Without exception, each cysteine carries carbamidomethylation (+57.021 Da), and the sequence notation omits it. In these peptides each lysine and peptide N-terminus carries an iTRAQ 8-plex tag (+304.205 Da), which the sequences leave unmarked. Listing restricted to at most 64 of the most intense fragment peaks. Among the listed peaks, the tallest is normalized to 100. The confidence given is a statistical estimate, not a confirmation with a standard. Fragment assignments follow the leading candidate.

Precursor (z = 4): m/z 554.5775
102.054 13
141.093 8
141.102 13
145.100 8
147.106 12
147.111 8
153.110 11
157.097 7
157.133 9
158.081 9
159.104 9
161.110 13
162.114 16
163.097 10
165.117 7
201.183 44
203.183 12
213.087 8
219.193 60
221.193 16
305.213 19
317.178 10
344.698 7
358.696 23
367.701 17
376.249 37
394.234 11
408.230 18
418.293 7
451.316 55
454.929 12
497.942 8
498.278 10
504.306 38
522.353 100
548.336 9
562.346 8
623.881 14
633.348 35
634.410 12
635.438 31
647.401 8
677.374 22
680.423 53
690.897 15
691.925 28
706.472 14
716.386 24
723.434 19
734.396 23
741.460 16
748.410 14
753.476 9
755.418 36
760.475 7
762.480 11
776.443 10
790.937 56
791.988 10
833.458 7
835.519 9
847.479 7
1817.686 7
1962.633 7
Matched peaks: 522.353 y2 | 790.937 b9²⁺ | 451.316 y1 | 504.306 b2 | 376.249 b1 | 755.418 b8²⁺ | 633.348 b3 | 635.438 y3 | 691.925 y7²⁺ | 716.386 b4-H2O | 734.396 b4 | 677.374 internal DKE | 305.213 tag ion | 741.460 y8²⁺ | 690.897 b7²⁺ | 706.472 y4 | 748.410 internal DKEA | 102.054 imm. E | 634.410 y6²⁺ | 776.443 internal VDKE | 791.988 y9²⁺ | 548.336 internal DK | 835.519 y5 | 562.346 internal KE | 647.401 internal VDK | 847.479 b10²⁺ | 833.458 b5
Putative peptide: AQETVDKEAIAK
How sure: secure
Next best: none
PTMs: only the fixed ones
Calculated mass: 2214.2988 Da
Cleavages seen: 11 of 11
Observed mass: 2214.281 Da
Residues the ladder does not order: none

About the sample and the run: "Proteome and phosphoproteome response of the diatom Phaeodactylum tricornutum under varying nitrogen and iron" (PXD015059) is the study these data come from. The sample was sourced from Phaeodactylum tricornutum. Conditions of this sample: material: cells; fraction: fraction 4. The instrument used was LTQ Orbitrap Velos.